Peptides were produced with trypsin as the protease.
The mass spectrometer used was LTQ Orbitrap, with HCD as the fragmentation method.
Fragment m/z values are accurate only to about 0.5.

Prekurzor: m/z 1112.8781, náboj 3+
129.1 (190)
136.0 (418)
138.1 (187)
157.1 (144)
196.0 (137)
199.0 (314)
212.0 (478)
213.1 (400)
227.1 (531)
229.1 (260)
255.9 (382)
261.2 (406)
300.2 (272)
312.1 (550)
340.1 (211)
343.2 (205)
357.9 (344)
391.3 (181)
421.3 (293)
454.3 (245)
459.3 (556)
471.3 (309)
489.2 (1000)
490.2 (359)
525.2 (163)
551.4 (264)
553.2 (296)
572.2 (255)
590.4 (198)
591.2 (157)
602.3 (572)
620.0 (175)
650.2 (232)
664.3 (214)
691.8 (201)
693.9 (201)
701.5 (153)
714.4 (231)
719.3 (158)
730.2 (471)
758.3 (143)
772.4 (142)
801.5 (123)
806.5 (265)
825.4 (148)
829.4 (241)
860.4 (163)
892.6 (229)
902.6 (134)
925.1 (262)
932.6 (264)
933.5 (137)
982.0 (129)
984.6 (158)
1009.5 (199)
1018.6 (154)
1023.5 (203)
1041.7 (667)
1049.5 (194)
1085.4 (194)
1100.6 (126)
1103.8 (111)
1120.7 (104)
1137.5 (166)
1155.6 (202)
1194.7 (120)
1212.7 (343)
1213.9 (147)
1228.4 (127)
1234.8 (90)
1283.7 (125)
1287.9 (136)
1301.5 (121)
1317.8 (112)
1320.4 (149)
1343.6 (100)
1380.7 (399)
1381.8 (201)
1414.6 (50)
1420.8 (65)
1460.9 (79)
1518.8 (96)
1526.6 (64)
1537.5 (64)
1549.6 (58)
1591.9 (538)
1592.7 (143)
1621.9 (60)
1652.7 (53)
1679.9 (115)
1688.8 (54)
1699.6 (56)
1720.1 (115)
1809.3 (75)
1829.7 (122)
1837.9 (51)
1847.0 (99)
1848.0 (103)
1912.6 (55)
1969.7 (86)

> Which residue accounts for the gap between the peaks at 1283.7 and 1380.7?
A difference of 97.0 is observed; it matches proline (P), residue mass 97.1.

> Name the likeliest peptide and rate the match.
TPMEIFVC[Carbamidomethyl]AYFMPASPNPELPDVKLPMNK
Confidence: very strong, 99%

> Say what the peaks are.
261.2 y2, 489.2 y4, 602.3 y5, 730.2 y6, 829.4 y7, 1041.7 y9, 1283.7 y11, 1380.7 y12, 1591.9 y14, 1847.0 y17, 199.0 b2, 459.3 b4, 572.2 b5, 719.3 b6, 1049.5 b9, 1212.7 b10, 129.1 y1-H2O, 471.3 y4-H2O, 1023.5 y9-H2O, 312.1 b3-H2O, 1018.6 b18-H2O^2+, 136.0 immonium Y, 490.2 y4 isotope, 1381.8 y12 isotope, 1592.7 y14 isotope, 1848.0 y17 isotope

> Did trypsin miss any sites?
No cut occurred after K24, so the count is 1.

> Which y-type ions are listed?
y2, y4, y5, y6, y7, y9, y11, y12, y14 and y17.